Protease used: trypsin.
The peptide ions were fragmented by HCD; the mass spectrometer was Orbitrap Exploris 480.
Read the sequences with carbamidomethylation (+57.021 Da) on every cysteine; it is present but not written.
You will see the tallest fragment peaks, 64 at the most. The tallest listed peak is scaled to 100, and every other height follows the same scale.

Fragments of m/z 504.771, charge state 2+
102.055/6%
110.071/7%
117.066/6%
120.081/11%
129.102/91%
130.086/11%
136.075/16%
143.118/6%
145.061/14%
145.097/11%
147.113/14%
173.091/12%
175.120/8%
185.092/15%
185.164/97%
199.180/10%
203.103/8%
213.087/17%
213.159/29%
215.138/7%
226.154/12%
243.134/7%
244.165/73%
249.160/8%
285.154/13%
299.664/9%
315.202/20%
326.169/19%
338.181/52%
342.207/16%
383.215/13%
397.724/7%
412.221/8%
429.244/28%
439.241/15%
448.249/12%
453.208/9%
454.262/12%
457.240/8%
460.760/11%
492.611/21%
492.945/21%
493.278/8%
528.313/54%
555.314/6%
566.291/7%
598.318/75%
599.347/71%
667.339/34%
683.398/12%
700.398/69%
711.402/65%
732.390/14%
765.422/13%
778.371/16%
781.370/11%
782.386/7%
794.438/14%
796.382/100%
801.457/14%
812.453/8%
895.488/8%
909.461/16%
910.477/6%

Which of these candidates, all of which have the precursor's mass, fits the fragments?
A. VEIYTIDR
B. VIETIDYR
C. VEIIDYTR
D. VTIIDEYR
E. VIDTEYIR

Answer: B (VIETIDYR). Matched b and y ions: 4 for A, 8 for B, 4 for C, 3 for D and 4 for E.

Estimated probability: 99%
Assignments: 175.120 (y1) | 338.181 (y2) | 453.208 (y3) | 566.291 (y4) | 667.339 (y5) | 796.382 (y6) | 909.461 (y7) | 213.159 (b2) | 778.371 (y6-H2O) | 185.164 (a2) | 102.055 (imm E) | 136.075 (imm Y)
Probable second peptide in the scan: SGLKPDITTAVNAPK (3+, m/z 504.62): 145.061 (b2) | 147.113 (y1) | 244.165 (y2) | 315.202 (y3) | 429.244 (y4) | 528.313 (y5) | 598.318 (b6) | 599.347 (y6) | 700.398 (y7) | 711.402 (b7) | 812.453 (b8)